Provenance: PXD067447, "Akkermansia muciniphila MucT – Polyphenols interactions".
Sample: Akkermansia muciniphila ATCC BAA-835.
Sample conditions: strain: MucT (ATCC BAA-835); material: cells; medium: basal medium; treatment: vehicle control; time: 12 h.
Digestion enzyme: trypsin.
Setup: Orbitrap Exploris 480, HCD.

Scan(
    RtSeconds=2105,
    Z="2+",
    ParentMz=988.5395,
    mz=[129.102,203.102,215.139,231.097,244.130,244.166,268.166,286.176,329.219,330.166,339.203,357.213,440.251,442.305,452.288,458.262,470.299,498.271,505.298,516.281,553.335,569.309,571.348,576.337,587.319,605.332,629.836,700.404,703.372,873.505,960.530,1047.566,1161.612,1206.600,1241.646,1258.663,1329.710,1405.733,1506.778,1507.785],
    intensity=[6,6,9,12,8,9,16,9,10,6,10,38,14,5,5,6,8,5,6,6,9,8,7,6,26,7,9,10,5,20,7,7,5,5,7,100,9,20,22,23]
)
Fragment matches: 505.298 = y5, 576.337 = y6, 873.505 = y9, 960.530 = y10, 1047.566 = y11, 1161.612 = y12, 1258.663 = y13, 629.836 = y13++, 1405.733 = y14, 703.372 = y14++, 1506.778 = y15, 215.139 = b2, 286.176 = b3, 357.213 = b4, 470.299 = b5, 571.348 = b6, 129.102 = y1-H2O, 1241.646 = y13-NH3, 268.166 = b3-H2O, 339.203 = b4-H2O, 452.288 = b5-H2O, 553.335 = b6-H2O, 700.404 = b7-H2O, 329.219 = a4, 442.305 = a5, 244.130 = int. TAA, 1507.785 = y15 M+1
Candidate: LTAAITFPNSSPSLASTLGK (99%)
Formula: C88H146N22O29
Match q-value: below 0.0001
Protein: Extracellular solute-binding protein family 5 (Amuc_1853, B2UN56)
Protein's organism: Akkermansia muciniphila